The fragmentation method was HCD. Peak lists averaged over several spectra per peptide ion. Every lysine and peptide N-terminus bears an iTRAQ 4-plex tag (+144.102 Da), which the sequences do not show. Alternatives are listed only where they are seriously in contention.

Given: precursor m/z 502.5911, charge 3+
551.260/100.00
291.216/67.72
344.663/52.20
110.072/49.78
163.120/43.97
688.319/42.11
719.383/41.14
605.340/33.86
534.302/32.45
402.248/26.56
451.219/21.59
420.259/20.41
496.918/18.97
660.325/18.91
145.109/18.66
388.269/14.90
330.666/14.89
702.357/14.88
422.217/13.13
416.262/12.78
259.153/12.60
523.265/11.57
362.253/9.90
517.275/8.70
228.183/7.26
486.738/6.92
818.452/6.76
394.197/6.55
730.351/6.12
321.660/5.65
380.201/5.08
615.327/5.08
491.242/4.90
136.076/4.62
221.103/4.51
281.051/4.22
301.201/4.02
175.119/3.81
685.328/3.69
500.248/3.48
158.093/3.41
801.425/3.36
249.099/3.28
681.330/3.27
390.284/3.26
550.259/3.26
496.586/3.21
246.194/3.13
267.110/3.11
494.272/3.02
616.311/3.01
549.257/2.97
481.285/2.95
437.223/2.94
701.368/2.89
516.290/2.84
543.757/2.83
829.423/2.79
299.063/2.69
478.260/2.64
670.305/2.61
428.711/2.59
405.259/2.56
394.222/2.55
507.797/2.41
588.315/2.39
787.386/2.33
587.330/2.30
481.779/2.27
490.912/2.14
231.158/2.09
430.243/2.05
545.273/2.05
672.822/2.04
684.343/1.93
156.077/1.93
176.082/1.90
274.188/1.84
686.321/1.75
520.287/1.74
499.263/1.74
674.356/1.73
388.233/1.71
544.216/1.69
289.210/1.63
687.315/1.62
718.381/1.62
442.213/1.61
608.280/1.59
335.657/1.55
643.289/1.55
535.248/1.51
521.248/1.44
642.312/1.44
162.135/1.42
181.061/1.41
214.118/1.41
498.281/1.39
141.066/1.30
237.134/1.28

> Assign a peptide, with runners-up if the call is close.
NYEHVNANEK 99%

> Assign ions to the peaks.
291.216: y1 | 420.259: y2 | 534.302: y3 | 605.340: y4 | 719.383: y5 | 818.452: y6 | 478.260: y7(2+) | 259.153: b1 | 422.217: b2 | 551.260: b3 | 688.319: b4 | 344.663: b4(2+) | 787.386: b5 | 394.197: b5(2+) | 451.219: b6(2+) | 486.738: b7(2+) | 543.757: b8(2+) | 608.280: b9(2+) | 274.188: y1-NH3 | 402.248: y2-H2O | 516.290: y3-H2O | 517.275: y3-NH3 | 587.330: y4-H2O | 588.315: y4-NH3 | 701.368: y5-H2O | 702.357: y5-NH3 | 801.425: y6-NH3 | 670.305: b4-H2O | 335.657: b4-H2O(2+) | 442.213: b6-H2O(2+) | 535.248: b8-NH3(2+) | 231.158: a1 | 394.222: a2 | 523.265: a3 | 660.325: a4 | 496.586: precursor-H2O(3+) | 496.918: precursor-NH3(3+) | 214.118: VN internal | 237.134: HV internal | 249.099: EH-H2O internal | 267.110: EH internal | 110.072: immonium H | 136.076: immonium Y | 145.109: intact tag

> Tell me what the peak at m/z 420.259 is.
You are looking at y2 at m/z 420.259, which corresponds to the last 2 residues (EK), charge 1+.